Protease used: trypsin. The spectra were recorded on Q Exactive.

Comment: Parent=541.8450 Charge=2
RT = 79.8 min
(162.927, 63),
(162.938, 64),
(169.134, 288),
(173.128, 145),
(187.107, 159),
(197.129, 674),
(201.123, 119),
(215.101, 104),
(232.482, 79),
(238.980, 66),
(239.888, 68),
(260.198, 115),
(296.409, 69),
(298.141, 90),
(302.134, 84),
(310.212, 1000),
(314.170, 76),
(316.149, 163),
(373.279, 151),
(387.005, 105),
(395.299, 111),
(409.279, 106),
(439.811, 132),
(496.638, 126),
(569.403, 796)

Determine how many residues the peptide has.
Length: 10 residues.

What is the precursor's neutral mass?
By the relation M = (m/z − 1.00728) × 2, M is 1081.675 Da.

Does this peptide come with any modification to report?
No, none to report.

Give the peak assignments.
260.198 [y2] | 373.279 [y3] | 569.403 [y5] | 201.123 [b2] | 316.149 [b3] | 298.141 [b3-H2O] | 173.128 [a2] | 302.134 [int. SDV] | 310.212 [int. PVI] | 314.170 [int. DVV] | 409.279 [int. VPVI]

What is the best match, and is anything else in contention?
ISDVVPVILK [firm, 99%]

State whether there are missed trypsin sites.
Count: 0.

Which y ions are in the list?
y2, y3 and y5.

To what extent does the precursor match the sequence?
The error is +0.7 ppm relative to the theoretical m/z of 541.8446.